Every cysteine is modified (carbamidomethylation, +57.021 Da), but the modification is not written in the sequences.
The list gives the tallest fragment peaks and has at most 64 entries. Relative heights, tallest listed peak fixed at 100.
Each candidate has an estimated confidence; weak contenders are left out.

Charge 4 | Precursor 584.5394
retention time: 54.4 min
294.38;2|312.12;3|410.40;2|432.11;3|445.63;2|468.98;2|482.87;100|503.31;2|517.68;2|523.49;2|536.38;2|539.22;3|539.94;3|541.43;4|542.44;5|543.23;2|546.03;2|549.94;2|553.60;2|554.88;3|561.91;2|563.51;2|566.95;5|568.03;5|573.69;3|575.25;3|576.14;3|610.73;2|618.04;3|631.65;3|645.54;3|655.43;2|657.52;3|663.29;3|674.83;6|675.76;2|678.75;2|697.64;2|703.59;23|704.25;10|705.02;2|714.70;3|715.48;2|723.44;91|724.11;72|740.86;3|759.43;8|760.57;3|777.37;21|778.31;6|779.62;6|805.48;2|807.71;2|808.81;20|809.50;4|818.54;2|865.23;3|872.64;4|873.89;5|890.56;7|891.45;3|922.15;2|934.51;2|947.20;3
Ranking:
* VQSEYLGIPEEGPFKADHYR: 99%
Mods: none
Calculated mass: 2334.1281 Da
Backbone bonds with an ion: 5 of 19
Protein: Adenosylhomocysteinase (SAH1, P39954)
Annotation: y11^2 (674.83), y12^2 (723.44), y12^3 (482.87), y14^2 (808.81), y18^3 (703.59), b7 (777.37), b8 (890.56), b7 M+1 (778.31), b8 M+1 (891.45)

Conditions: Origin (species): Saccharomyces cerevisiae. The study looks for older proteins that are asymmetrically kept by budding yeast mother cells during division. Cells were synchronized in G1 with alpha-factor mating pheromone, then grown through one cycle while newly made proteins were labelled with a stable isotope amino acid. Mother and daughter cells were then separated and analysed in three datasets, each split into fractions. Sample details: material: daughter cells; treatment: alpha-factor synchronization; time: one cell cycle after G1 release; fraction: fraction 6. Digestion: trypsin. The spectra were recorded on LTQ Orbitrap. Fragment tolerance: 0.5 m/z.